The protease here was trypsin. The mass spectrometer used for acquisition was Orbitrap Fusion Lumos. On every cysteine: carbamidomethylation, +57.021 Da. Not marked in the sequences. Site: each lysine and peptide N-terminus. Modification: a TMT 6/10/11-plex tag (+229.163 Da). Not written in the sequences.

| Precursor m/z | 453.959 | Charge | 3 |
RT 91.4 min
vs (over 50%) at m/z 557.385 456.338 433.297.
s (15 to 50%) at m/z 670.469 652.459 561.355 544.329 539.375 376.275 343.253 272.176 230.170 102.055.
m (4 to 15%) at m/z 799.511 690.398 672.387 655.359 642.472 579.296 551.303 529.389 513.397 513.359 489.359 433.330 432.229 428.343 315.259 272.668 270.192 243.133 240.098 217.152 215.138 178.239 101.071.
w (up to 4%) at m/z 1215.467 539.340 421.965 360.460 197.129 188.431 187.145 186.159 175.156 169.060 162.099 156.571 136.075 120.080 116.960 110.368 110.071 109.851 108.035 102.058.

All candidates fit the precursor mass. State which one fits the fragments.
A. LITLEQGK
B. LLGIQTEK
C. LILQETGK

LITLEQGK, listed as A.

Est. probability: 99%
Fragment ions:
immonium Q 101.071
immonium E 102.055
internal IT-CO 187.145
internal IT-H2O 197.129
internal IT 215.138
y2++ 217.152
tag ion 230.170
internal LE 243.133
y3-NH3++ 272.668
a1 315.259
b1 343.253
y1 376.275
a2 428.343
y2 433.297
b2 456.338
a3 529.389
b3-H2O 539.375
y3-NH3 544.329
b3 557.385
y3 561.355
a4 642.472
b4-H2O 652.459
b4 670.469
y4-H2O 672.387
y4 690.398
b5 799.511